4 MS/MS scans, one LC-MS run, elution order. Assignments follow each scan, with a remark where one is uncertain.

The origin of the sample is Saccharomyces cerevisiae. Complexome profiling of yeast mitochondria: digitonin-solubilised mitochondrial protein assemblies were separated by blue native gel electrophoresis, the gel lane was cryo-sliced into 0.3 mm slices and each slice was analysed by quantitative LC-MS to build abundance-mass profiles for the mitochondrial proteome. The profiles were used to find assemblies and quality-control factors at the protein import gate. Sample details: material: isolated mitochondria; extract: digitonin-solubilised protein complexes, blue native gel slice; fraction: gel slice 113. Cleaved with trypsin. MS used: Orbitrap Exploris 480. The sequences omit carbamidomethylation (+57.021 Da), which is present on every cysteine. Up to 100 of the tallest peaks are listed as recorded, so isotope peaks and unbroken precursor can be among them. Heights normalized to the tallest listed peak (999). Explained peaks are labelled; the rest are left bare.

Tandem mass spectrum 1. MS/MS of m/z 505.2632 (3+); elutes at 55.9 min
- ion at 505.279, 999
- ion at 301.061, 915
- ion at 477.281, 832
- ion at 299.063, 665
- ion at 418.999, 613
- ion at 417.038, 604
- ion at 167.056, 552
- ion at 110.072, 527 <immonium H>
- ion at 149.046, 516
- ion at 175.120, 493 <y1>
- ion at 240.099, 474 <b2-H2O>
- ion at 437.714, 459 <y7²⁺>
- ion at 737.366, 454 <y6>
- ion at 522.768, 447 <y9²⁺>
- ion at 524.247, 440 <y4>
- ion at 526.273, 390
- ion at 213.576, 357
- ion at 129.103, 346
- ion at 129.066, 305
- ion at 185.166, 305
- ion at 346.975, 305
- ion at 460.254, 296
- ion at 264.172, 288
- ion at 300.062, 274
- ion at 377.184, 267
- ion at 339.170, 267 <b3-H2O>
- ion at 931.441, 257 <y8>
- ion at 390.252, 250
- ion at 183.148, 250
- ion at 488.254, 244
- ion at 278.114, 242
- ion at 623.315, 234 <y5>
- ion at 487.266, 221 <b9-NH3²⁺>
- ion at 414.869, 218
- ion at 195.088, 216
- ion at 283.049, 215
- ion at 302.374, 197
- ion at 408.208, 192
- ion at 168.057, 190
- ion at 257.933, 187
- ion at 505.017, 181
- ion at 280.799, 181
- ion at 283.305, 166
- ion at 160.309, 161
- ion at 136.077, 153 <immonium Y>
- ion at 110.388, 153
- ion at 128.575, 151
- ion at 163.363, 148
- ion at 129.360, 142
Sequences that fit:
* EQVIIGHNVAYDR (prob. 0.99)
Molecular formula: C66H104N20O21
Residues whose order the peaks leave open: E1-I4, A10-D12

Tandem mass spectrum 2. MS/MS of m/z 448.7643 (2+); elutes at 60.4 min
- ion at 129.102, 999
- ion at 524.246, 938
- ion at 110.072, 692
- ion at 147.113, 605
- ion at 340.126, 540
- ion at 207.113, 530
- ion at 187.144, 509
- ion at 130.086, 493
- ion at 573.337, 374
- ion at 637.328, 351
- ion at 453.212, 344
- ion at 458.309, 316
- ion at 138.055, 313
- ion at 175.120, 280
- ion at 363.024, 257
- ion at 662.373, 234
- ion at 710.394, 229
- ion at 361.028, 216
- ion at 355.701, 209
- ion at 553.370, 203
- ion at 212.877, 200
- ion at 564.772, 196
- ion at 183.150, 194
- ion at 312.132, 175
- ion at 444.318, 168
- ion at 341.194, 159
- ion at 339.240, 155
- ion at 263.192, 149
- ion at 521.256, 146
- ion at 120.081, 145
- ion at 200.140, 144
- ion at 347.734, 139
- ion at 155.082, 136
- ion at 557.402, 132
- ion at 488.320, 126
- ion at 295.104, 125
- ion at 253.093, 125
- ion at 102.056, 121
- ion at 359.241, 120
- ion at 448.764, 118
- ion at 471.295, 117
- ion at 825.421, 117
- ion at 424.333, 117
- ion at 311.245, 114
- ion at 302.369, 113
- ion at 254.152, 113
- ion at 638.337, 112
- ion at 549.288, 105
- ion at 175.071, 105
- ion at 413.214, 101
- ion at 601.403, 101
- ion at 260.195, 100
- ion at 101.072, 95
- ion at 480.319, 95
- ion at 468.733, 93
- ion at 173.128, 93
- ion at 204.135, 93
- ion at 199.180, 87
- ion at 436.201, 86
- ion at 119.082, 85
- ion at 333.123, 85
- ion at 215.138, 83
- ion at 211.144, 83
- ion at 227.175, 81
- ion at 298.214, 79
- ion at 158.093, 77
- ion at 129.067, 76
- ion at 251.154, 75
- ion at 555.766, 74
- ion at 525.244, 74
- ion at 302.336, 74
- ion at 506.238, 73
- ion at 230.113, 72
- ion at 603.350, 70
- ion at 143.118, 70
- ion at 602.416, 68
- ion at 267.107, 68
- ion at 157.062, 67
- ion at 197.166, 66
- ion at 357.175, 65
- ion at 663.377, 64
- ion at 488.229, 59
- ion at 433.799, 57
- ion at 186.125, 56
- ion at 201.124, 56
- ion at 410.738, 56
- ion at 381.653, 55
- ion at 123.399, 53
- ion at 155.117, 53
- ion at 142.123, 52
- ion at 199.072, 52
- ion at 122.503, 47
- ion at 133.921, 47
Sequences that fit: unidentified

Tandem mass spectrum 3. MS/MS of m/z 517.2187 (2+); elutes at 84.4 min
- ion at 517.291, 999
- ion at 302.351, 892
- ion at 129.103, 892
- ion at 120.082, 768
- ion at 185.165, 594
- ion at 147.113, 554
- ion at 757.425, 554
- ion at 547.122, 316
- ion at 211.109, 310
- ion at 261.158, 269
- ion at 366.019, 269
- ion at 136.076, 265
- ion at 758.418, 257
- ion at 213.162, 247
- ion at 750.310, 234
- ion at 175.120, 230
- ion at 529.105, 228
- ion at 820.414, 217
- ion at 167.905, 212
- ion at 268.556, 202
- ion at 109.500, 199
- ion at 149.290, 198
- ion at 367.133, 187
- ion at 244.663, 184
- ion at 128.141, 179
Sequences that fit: unknown

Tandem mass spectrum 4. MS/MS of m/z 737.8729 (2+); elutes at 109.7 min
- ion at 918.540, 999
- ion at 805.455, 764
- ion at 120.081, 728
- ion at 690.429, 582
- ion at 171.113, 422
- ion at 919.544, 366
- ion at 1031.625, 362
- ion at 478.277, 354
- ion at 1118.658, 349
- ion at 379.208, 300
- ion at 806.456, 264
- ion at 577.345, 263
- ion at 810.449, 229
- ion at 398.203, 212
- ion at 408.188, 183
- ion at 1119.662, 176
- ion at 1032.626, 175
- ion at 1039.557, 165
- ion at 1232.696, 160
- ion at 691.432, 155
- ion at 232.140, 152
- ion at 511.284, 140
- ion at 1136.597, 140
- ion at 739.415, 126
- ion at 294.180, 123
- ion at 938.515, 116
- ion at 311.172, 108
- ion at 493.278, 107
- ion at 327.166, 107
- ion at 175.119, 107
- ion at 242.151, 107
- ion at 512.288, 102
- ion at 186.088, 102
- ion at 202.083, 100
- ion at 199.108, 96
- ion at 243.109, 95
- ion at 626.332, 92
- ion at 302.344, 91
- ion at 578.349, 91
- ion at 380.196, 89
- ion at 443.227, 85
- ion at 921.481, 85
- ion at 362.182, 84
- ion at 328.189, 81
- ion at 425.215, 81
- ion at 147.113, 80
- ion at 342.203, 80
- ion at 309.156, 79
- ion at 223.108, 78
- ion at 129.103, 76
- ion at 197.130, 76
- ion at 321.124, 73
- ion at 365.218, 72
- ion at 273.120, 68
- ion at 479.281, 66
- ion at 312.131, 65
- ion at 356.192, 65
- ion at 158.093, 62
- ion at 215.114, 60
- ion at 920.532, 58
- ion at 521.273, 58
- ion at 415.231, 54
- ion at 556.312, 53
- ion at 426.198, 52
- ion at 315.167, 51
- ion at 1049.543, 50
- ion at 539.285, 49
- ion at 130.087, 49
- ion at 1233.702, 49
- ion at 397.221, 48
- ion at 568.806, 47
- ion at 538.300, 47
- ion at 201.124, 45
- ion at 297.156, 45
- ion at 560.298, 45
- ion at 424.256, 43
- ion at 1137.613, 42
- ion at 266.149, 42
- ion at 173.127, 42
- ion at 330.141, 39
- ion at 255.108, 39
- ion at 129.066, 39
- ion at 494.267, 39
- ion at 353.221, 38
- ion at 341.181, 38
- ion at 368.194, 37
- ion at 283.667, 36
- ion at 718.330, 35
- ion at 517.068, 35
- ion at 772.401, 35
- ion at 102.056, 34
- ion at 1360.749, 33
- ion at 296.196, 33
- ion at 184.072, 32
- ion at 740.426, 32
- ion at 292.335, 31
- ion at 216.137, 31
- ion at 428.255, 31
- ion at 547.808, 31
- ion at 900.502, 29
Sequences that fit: none found